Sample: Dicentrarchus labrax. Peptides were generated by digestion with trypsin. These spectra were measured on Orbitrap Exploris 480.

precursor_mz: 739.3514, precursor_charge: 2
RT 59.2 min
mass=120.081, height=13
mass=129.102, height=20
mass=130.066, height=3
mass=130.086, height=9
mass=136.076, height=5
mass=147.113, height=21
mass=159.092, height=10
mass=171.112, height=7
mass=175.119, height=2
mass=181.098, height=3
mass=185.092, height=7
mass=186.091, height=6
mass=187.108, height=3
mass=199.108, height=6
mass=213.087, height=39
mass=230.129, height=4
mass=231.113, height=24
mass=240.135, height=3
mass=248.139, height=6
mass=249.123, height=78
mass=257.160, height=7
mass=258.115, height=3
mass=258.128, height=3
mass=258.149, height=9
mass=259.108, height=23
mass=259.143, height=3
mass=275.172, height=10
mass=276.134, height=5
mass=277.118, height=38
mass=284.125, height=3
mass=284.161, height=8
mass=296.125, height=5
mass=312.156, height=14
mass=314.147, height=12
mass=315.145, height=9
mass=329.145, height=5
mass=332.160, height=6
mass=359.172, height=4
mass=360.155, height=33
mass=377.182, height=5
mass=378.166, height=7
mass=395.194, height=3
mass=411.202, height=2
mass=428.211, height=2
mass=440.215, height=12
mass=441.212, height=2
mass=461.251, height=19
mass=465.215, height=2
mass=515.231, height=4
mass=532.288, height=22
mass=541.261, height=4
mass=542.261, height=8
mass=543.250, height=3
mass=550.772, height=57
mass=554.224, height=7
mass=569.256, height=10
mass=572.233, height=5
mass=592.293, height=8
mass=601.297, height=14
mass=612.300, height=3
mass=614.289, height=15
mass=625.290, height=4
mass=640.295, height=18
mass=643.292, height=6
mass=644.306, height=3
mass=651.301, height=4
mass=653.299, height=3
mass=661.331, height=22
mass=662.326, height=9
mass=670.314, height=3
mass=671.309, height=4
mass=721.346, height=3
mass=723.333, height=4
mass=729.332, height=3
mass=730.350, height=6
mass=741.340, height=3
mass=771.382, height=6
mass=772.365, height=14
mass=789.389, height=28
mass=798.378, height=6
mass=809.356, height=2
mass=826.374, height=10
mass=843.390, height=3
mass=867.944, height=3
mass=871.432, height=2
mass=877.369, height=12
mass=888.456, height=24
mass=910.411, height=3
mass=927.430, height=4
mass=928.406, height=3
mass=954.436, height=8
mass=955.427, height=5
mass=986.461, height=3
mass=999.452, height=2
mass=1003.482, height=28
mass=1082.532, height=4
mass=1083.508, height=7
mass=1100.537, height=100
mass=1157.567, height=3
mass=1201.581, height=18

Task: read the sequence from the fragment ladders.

Given a precursor m/z of 739.3514 and a charge of 2+, the neutral mass equals 1476.688 Da.

y series, C-terminal end first, starting from the mass of water plus a proton (19.018):
y1 147.113: +128.095 = K
y2 275.172: +128.059 = Q
y3 461.251: +186.079 = W
y4 532.288: +71.037 = A
y5 661.331: +129.043 = E
y6 789.389: +128.058 = Q
y7 888.456: +99.067 = V
y8 1003.482: +115.026 = D
y9 1100.537: +97.055 = P
y10 1201.581: +101.044 = T
From the end of the y ladder to the whole peptide (MH+): 276.11 = a gap that could be E + F

b series, read from the N-terminus, beginning at a proton (1.007):
b2 277.118: +276.111 = a gap that could be E + F
b3 378.166: +101.048 = T

From these steps alone: <gap 276.111>TPDVQEAWQK.

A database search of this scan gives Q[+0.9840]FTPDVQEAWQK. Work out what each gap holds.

276.111 Da is Q[+0.9840]F, whose residues add up to 276.111.
The whole peptide comes to 1476.689 Da, against 1476.688 measured.

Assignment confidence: 95%
Peak annotations: y9 1100.537; a2 249.123; y9(2+) 550.772; int PD 213.087; b2 277.118; b3-H2O 360.155; y6 789.389; y8 1003.482; y7 888.456; b2-H2O 259.108; y5 661.331; y4 532.288; y1 147.113; y1-H2O 129.102; y3 461.251; y10 1201.581; int PDVQEA 640.295; int PDV 312.156; y10(2+) 601.297; y6-NH3 772.365; imm F 120.081; int PDVQ 440.215; y2 275.172; imm W 159.092; int PDVQE 569.256; int WQ 315.145; y1-NH3 130.086; y9-NH3(2+) 542.261; y10-H2O(2+) 592.293; int TP-CO 171.112; y9-NH3 1083.508; b3 378.166; int PD-CO 185.092; y2-H2O 257.160; int TP 199.108; precursor-H2O(2+) 730.350; y6-H2O 771.382; b5-H2O 572.233; int QEA 329.145; y9-H2O 1082.532; b6-H2O 671.309; y8-NH3 986.461; y5-NH3 644.306; int TP-H2O 181.098; y6(2+) 395.194; b8-H2O 928.406; y7-NH3 871.432; int VQEA 428.211